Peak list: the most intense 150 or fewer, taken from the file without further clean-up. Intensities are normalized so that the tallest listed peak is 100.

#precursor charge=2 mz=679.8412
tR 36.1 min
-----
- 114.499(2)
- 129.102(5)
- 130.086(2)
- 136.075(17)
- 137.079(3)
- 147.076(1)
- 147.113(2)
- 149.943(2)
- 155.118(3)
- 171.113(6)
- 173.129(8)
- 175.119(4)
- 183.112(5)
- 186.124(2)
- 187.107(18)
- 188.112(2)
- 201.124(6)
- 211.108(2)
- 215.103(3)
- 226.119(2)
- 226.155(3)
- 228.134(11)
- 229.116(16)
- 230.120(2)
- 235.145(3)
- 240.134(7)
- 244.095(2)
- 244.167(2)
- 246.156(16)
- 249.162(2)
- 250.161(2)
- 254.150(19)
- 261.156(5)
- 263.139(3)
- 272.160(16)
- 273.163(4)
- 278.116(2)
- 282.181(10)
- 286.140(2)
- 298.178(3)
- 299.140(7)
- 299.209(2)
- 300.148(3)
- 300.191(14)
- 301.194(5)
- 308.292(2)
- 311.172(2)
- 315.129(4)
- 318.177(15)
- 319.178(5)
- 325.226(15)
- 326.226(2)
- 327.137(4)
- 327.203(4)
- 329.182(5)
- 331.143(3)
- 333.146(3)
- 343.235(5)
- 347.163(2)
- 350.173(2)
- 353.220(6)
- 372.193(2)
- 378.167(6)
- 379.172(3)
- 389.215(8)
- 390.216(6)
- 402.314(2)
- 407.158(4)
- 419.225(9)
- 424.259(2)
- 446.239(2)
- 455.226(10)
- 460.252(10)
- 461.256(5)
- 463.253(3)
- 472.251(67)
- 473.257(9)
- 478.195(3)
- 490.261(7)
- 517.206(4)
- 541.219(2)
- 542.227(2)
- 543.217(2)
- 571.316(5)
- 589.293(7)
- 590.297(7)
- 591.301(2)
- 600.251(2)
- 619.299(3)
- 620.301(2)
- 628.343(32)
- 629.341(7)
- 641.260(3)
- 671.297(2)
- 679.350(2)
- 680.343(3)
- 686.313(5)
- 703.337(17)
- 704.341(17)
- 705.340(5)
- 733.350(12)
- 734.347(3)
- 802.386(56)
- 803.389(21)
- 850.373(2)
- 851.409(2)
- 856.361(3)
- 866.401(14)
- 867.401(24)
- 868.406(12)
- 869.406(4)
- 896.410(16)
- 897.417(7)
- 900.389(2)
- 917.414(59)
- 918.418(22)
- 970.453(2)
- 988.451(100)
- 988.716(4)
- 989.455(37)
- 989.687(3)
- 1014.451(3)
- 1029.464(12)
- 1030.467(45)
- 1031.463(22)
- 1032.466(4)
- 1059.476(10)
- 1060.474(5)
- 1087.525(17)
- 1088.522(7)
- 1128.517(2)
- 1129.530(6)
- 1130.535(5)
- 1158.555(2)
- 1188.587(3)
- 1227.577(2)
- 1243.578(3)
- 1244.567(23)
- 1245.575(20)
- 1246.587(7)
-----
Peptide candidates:
- LGTVADC(+71.04)GVPEAR [90%]
Mods: propionamide on C7
Formula: C56H95N17O20S
Monoisotopic mass: 1357.6660 Da
Error: +1.4 ppm
Explained intensity: 45%
Backbone bonds with an ion: 10 of 12
Protein: Succinate-semialdehyde dehydrogenase, mitochondrial (Aldh5a1, P51650)
Location: 75-87
Order not shown by the fragments: L1-G2, P10-E11
What each peak is:
y_9	988.451
y_4	472.251
y_8	917.414
y_7	802.386
y_9 isotope	989.455
y_6	628.343
y_8 isotope	918.418
y_7 isotope	803.389
b_3-H2O	254.150
y_10	1087.525
y_2	246.156
b_3	272.160
y_4-NH3	455.226
y_4 isotope	473.257
int TV-CO	173.129
y_10 isotope	1088.522
y_6 isotope	629.341
b_2	171.113
int TV	201.124
b_4-H2O	353.220
int TV-H2O	183.112
y_5	571.316
int GTVA	329.182
b_3 isotope	273.163
y_1	175.119
int C(+71.04)GV	331.143
int VAD	286.140
y_12-H2O	1227.577
b_5-H2O	424.259
y_8-NH3	900.389
a_3	244.167

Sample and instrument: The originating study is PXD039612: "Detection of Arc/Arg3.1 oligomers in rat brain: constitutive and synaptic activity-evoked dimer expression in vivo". This sample is of Rattus norvegicus origin. DSG-crosslinked tissue lysates immunoprecipitated (anti-Arc antibody or nanobody), SDS-PAGE, Coomassie-stained bands excised, in-gel trypsin digest; nanoLC C18 with Exploris 480, FAIMS (CV -45/-65 V), DDA. Cleaved with trypsin. Recorded with HCD fragmentation (instrument: Orbitrap Exploris 480).